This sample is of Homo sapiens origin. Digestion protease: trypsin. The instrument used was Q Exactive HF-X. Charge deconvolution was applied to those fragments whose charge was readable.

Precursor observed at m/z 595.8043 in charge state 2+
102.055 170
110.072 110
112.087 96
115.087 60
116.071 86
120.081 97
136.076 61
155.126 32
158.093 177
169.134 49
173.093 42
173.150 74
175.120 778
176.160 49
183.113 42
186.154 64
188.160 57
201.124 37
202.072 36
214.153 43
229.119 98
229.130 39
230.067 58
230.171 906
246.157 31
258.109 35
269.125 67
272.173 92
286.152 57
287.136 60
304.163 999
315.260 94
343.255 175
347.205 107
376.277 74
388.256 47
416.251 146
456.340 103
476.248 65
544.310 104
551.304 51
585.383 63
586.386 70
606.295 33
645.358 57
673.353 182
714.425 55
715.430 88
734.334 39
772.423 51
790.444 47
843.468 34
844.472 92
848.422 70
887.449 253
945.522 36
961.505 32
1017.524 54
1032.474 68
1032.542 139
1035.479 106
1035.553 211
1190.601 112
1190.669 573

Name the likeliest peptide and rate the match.
[TMT6plex]-WQEVDER [confident, 99%]

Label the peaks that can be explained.
y1: 175.120
y2: 304.163
b1: 416.251
b2: 544.310
b3: 673.353
b4: 772.423
b5: 887.449
y1-NH3: 158.093
y2-H2O: 286.152
y2-NH3: 287.136
a1: 388.256
a3: 645.358
parent: 1190.601
E immonium: 102.055
R-NH3 immonium: 112.087
whole tag: 230.171

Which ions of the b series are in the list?
b1, b2, b3, b4 and b5.